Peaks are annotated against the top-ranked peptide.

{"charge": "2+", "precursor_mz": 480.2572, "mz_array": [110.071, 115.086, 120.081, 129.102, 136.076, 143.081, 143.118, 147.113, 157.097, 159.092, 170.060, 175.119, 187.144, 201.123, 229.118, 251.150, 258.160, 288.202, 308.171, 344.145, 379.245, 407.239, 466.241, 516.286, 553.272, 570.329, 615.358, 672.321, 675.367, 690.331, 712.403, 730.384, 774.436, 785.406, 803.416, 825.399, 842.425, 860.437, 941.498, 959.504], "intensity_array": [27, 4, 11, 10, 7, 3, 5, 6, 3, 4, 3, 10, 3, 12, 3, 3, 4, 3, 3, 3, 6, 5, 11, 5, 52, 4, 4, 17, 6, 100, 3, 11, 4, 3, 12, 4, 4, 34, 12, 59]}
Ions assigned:
* 690.331 = y6
* 959.504 = precursor
* 553.272 = y5
* 860.437 = y8
* 110.071 = imm. H
* 672.321 = y6-H2O
* 803.416 = y7
* 466.241 = y4
* 120.081 = imm. F
* 129.102 = a2
* 175.119 = y1
* 379.245 = a4
* 407.239 = b4
* 842.425 = y8-H2O
* 157.097 = b2
* 251.150 = int(IH)
* 308.171 = int(GIH)
Match: VGIHSSGFR
Confidence in the match: 99%
PTMs: none
Molecular formula: C42H66N14O12
Precursor mass error: +1.4 ppm
Intensity explained: 77%
Backbone bonds with an ion: 6 of 8
Neutral mass: 958.500 Da
Specificity: one end was not made by the enzyme
Residues whose order the peaks leave open: S6-F8

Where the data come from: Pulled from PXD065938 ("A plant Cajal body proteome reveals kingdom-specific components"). In terms of species, the sample is from Nicotiana benthamiana. Sample conditions: material: leaf nuclear fractions and isolated Cajal bodies; extract: fluorescence-activated sorted nuclei and particles, crosslink reversed; method: label-free, Orbitrap Exploris 480, top20 HCD; pooled peak list. For digestion, trypsin was used. Where isotope peaks gave a fragment's charge, it was converted to its singly charged m/z.